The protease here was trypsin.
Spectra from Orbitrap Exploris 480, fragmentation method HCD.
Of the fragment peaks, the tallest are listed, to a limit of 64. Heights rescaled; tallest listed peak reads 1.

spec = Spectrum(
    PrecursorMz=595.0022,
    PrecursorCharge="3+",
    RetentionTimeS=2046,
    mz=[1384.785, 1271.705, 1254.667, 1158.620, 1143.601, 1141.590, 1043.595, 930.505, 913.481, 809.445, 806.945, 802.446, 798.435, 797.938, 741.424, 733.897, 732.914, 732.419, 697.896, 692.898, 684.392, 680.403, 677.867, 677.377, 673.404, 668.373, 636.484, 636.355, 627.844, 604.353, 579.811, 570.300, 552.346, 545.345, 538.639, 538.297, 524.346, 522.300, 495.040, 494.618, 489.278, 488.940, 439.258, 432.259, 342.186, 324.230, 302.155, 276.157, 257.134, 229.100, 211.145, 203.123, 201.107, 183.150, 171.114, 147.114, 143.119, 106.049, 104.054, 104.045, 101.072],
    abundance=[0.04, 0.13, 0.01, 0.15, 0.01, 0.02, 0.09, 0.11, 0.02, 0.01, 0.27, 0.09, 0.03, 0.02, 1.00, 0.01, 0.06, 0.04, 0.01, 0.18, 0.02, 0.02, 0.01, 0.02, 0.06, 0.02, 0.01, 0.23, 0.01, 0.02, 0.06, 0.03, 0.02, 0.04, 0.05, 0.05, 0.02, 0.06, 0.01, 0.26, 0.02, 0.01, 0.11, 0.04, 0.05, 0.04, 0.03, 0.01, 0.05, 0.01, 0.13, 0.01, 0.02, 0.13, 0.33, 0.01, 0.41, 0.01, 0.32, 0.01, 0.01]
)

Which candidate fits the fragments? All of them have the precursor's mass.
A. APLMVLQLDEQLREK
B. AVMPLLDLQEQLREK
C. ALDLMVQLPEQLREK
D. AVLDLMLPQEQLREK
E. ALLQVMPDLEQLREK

Candidate B. Matched b and y ions stand at 10 for A, 19 for B, 6 for C, 11 for D and 6 for E.

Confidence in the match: almost certain, 99%
Fragment annotation:
101.07	imm(Q)
104.05	imm(M)
143.12	a2
147.11	y1
171.11	b2
183.15	PL-CO internal
201.11	MP-CO internal
211.15	PL internal
229.10	MP internal
276.16	y2
302.16	b3
324.23	PLL internal
342.19	MPL internal
432.26	y3
439.26	PLLD internal
494.62	y12^3
522.30	y8^2
538.30	y13^3
545.35	y4
552.35	PLLDL internal
579.81	y9^2
627.84	y10-NH3^2
636.36	y10^2
673.40	y5
680.40	PLLDLQ internal
692.90	y11^2
732.42	y12-H2O^2
732.91	y12-NH3^2
741.42	y12^2
797.94	y13-H2O^2
798.44	y13-NH3^2
802.45	y6
806.95	y13^2
913.48	y7-NH3
930.51	y7
1043.60	y8
1141.59	y9-NH3
1158.62	y9
1254.67	y10-NH3
1271.71	y10
1384.79	y11